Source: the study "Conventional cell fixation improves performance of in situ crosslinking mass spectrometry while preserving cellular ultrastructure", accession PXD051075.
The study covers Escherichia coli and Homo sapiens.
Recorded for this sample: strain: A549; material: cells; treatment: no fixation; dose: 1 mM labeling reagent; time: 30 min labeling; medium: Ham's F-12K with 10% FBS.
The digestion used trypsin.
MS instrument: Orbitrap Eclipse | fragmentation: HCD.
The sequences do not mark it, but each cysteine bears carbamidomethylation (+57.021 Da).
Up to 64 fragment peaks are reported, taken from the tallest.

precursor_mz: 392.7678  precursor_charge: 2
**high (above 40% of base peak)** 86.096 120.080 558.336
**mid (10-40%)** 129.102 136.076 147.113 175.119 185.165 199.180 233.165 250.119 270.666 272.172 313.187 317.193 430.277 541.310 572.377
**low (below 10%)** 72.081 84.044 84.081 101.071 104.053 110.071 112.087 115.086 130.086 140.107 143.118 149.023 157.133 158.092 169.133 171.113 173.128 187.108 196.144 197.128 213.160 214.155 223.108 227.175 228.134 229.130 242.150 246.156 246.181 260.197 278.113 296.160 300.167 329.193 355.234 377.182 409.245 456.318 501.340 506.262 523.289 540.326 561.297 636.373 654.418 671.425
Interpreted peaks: 72.081 (Imm-V); 84.081 (Imm-K-NH3); 86.096 (Imm-L/I); 129.102 (y1-H2O); 130.086 (y1-NH3); 147.113 (y1); 185.165 (a2); 213.160 (b2); 228.134 (VAG internal); 260.197 (y2); 313.187 (AGK(+56.03) internal); 355.234 (GK(+56.03)L internal); 501.340 (y4); 572.377 (y5); 654.418 (y6-NH3)
Peptide matches:
* LVAGK(+56.03)LK, probability 55%
Measured neutral mass: 783.521 Da